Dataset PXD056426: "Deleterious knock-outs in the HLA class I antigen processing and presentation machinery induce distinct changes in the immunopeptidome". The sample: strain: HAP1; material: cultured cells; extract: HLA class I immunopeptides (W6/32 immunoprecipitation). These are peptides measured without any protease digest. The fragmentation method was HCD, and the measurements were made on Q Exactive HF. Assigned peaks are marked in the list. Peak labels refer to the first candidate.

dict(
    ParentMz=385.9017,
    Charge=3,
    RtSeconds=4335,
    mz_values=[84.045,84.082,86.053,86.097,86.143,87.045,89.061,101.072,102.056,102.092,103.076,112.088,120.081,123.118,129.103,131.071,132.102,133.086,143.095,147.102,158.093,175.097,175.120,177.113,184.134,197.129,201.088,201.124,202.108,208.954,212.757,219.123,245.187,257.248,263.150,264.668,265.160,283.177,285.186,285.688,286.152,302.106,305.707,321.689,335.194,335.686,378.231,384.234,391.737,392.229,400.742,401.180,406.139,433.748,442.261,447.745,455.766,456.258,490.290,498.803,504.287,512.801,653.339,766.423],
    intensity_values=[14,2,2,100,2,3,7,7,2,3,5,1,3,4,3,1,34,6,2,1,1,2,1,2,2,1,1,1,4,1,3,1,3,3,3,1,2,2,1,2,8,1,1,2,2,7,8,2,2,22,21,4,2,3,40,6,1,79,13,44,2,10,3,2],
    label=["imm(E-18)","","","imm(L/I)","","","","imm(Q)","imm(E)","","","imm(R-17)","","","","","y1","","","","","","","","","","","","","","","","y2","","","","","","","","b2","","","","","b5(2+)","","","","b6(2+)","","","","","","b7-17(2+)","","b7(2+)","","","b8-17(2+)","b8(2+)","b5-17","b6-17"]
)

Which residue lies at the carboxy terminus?
The residue is leucine or isoleucine (L/I).

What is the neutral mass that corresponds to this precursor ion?
From (m/z − 1.00728) × 3 we get 1154.683 Da.

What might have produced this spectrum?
{"REERVLQLL": "99%"}

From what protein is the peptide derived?
Transformation/transcription domain-associated protein (TRRAP, Q9Y4A5), residues 3541 to 3549.